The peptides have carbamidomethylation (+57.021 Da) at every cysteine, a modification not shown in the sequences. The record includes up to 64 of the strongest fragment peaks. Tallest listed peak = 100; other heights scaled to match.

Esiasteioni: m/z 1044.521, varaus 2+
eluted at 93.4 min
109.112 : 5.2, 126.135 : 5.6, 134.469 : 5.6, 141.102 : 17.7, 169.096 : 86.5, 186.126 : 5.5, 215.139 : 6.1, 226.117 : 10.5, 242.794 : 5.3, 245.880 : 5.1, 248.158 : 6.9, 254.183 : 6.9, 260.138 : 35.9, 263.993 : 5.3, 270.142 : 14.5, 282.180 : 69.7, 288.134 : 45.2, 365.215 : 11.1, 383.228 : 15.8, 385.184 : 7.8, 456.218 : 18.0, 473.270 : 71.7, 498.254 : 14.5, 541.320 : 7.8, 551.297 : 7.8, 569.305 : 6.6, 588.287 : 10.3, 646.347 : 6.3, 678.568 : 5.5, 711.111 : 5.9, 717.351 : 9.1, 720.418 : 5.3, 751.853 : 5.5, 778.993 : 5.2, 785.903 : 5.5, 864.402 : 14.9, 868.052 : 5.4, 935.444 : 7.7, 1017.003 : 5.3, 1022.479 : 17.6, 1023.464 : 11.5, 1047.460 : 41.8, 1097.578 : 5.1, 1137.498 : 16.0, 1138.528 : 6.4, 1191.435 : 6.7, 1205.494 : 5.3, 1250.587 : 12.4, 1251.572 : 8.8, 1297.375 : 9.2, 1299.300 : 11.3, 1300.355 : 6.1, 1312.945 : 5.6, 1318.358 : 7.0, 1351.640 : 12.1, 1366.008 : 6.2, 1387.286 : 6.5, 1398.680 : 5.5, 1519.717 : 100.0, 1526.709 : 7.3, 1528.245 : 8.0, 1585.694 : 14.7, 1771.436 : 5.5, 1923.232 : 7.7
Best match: TWPALPATLDSAFEDPQTK
P(correct): 99%
Alternatives: none found
Modified residues: none
Elemental formula: C95H142N22O31
Monoisotopic mass: 2087.0211 Da
Bond coverage: 14 of 18
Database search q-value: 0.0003
Residues whose order the peaks leave open: T1-W2, P6-A7, P16-Q17, T18-K19
What each peak is: 1519.717 -> y14, 169.096 -> internal-PA, 473.270 -> y4, 282.180 -> internal-PAL, 288.134 -> b2, 260.138 -> a2, 456.218 -> b4, 141.102 -> internal-PA-28, 1022.479 -> y9, 1137.498 -> y10, 383.228 -> internal-LPAT, 864.402 -> y7, 270.142 -> internal-PAT, 498.254 -> internal-PATLD, 1250.587 -> y11, 1351.640 -> y12, 226.117 -> internal-PQ, 588.287 -> y5, 717.351 -> y6, 385.184 -> b3, 551.297 -> b5-18, 935.444 -> y8, 248.158 -> y2, 569.305 -> b5, 215.139 -> internal-TL, 751.853 -> y14-17^2

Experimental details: Enzyme: trypsin. Run on LTQ Orbitrap Velos.